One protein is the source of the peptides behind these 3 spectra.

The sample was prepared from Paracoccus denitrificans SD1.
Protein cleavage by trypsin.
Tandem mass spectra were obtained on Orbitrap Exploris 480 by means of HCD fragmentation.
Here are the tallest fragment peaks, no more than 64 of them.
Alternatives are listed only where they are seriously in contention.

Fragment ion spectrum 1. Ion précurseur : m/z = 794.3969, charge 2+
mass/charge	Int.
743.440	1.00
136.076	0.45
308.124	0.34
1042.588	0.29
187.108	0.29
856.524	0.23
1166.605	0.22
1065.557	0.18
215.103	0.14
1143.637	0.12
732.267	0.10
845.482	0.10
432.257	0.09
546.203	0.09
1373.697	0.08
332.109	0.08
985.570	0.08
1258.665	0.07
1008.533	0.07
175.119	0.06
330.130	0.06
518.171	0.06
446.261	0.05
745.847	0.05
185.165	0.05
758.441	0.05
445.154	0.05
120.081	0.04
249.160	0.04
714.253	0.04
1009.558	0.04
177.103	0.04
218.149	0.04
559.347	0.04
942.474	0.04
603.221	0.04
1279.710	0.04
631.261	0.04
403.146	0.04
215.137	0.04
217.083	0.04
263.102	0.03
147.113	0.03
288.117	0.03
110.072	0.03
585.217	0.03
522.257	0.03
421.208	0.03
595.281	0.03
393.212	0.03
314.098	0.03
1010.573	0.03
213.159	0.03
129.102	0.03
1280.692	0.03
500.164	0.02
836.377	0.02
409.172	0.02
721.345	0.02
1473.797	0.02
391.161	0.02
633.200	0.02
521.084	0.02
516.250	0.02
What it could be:
* DVDDTGEIPTISAVR, high
Peak identities:
- 175.119: y(1)+
- 187.108: a(2)+
- 215.103: b(2)+
- 215.137: internal-TI
- 217.083: internal-DT
- 288.117: internal-TGE
- 314.098: internal-DDT-H2O
- 330.130: b(3)+
- 332.109: internal-DDT
- 403.146: internal-DTGE
- 432.257: y(4)+
- 445.154: b(4)+
- 546.203: b(5)+
- 585.217: b(6)-H2O+
- 603.221: b(6)+
- 714.253: b(7)-H2O+
- 732.267: b(7)+
- 743.440: y(7)+
- 856.524: y(8)+
- 985.570: y(9)+
- 1042.588: y(10)+
- 1143.637: y(11)+
- 1258.665: y(12)+
- 1373.697: y(13)+
Probably co-isolated: SGYITGYSAQIDIAK, charge 2, m/z 793.91; its peaks: y(1)+ 147.113, y(2)+ 218.149, b(3)+ 308.124, b(4)+ 421.208, y(4)+ 446.261, b(5)+ 522.257, y(5)+ 559.347, y(7)+ 758.441, y(9)+ 1008.533, y(10)+ 1065.557, y(11)+ 1166.605

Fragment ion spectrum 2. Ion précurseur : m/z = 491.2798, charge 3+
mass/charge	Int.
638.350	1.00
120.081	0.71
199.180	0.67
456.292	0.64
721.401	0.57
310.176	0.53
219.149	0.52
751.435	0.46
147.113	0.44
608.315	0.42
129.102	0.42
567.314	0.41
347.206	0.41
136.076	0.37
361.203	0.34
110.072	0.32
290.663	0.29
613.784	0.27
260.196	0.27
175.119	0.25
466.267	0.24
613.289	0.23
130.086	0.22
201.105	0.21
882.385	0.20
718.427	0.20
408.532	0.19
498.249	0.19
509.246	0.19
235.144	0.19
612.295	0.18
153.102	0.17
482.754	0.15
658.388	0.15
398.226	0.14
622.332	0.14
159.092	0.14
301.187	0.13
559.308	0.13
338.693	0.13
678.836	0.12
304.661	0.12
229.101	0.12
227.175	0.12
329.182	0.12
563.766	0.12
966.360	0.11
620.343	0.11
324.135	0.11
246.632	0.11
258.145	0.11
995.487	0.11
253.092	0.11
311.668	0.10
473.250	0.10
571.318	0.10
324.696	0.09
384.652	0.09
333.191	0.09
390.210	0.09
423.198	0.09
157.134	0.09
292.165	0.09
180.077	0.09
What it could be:
* GKHDAVLIATGVYK, high
Peak identities:
- 110.072: imm(H)
- 129.102: y(1)-H2O+
- 130.086: y(1)-NH3+
- 136.076: imm(Y)
- 147.113: y(1)+
- 258.145: internal-TGV
- 292.165: y(2)-H2O+
- 304.661: b(6)++
- 310.176: y(2)+
- 329.182: internal-ATGV
- 361.203: b(7)++
- 423.198: internal-HDAV
- 466.267: y(4)+
- 509.246: b(5)+
- 567.314: y(5)+
- 608.315: b(6)+
- 620.343: y(6)-H2O+
- 638.350: y(6)+
- 721.401: b(7)+
- 751.435: y(7)+

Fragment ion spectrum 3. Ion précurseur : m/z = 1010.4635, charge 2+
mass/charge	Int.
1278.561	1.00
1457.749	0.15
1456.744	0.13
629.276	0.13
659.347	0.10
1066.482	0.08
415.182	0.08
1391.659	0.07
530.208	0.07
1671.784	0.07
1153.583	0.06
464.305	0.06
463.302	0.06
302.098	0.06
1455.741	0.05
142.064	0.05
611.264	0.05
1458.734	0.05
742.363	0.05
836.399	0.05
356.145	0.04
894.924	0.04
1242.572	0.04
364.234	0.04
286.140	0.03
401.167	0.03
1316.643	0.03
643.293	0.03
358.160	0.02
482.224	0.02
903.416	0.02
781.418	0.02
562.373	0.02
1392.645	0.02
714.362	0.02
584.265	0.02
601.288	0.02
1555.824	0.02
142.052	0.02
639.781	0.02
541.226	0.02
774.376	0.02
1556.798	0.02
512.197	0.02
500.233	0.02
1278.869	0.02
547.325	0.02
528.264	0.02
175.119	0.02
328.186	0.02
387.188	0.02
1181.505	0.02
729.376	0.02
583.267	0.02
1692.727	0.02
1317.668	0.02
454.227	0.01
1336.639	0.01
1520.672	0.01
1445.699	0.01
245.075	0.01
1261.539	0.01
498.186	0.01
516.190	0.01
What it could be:
* VDLGDEIPDYEDGELNAR, high
Peak identities:
- 175.119: y(1)+
- 245.075: internal-DE
- 286.140: internal-DLG
- 302.098: internal-GDE
- 328.186: b(3)+
- 358.160: internal-DEI
- 401.167: internal-DLGD
- 415.182: internal-LGDE
- 482.224: b(5)-H2O+
- 500.233: b(5)+
- 611.264: b(6)-H2O+
- 629.276: b(6)+
- 639.781: y(11)++
- 659.347: y(6)+
- 714.362: a(7)+
- 742.363: b(7)+
- 774.376: y(7)+
- 903.416: y(8)+
- 1066.482: y(9)+
- 1181.505: y(10)+
- 1261.539: y(11)-NH3+
- 1278.561: y(11)+
- 1391.659: y(12)+
- 1520.672: y(13)+
- 1692.727: y(15)+
Probably co-isolated: YGQPEEYGDTVAYLASTR, charge 2, m/z 1010.46; its peaks: y(7)+ 781.418, y(11)+ 1153.583, y(12)+ 1316.643, y(15)+ 1671.784

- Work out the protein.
  Glutamate synthase (NADPH) small subunit (Pden_0490, A1AZA8).

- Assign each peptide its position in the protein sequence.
  GKHDAVLIATGVYK (232-245), VDLGDEIPDYEDGELNAR (272-289), DVDDTGEIPTISAVR (369-383).

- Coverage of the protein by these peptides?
  The peptides cover 47 of the 497 residues, i.e. 9%.